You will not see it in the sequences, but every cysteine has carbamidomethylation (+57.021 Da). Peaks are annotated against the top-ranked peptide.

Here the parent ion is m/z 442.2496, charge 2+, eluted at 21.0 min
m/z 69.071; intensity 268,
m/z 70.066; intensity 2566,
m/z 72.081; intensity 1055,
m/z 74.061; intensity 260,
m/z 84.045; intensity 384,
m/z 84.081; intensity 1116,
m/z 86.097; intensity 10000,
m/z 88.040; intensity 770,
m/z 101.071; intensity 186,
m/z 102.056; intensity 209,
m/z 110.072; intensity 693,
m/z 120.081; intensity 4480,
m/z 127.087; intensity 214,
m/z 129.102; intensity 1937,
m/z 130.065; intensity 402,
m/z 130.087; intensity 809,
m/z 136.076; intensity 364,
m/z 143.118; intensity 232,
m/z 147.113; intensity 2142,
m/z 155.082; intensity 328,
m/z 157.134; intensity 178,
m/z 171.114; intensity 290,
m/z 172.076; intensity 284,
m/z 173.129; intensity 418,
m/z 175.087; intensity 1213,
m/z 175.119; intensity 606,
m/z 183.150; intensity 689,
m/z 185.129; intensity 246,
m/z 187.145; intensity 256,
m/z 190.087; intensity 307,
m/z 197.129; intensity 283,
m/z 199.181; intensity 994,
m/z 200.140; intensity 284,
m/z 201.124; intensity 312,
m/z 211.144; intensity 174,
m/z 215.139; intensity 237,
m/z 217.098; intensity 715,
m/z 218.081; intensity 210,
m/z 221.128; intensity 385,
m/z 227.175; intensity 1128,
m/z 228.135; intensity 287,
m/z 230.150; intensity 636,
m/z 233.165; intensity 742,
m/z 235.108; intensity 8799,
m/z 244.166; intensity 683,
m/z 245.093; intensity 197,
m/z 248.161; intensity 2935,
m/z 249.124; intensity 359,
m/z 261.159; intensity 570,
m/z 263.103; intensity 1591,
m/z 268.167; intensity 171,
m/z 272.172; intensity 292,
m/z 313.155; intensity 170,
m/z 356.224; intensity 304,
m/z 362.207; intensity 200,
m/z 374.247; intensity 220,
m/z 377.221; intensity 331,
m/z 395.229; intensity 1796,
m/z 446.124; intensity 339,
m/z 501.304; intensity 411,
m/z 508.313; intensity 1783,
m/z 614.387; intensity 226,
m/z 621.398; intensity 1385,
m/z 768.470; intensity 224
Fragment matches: 147.113 y_1 +K | 248.161 y_2 +T | 395.229 y_3 +F | 508.313 y_4 +L | 621.398 y_5 +I | 768.470 y_6 +F | 263.103 b_2 +DF | 129.102 y_1-H2O | 130.087 y_1-NH3 | 230.150 y_2-H2O | 377.221 y_3-H2O | 245.093 b_2-H2O | 88.040 a_1 | 235.108 a_2 | 199.181 internal IL-CO | 221.128 internal FT-CO | 227.175 internal IL | 233.165 internal FI-CO | 249.124 internal FT | 261.159 internal FI | 362.207 internal LFT | 374.247 internal FIL | 74.061 imm T | 84.081 imm K-NH3 | 86.097 imm L/I | 120.081 imm F
Proposed peptides: {"DFILFTK": "99%"}
Mods: none
Theoretical neutral mass: 882.4851 Da
Precursor error: -0.5 ppm
Intensity explained: 74%
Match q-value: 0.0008
Residues whose order the peaks leave open: none

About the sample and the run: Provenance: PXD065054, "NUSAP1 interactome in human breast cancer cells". The sample was sourced from Homo sapiens. Anti-Flag magnetic bead IP from NETN lysate of MDA-MB-231 Flag-NUSAP1 cells (MG132 10 µM, 6 h); SDS-PAGE, in-gel trypsin digestion; nanoLC (EASY-nLC 1000) coupled to Q Exactive Plus; Proteome Discoverer. Conditions of this sample: strain: MDA-MB-231; material: cell lysate; genotype: stable Flag-NUSAP1 expression; health: triple-negative breast cancer; treatment: MG132; dose: 10 µM; time: 6 h; extract: anti-Flag immunoprecipitation. Proteolysis was carried out with trypsin. Which fragmentation method? HCD.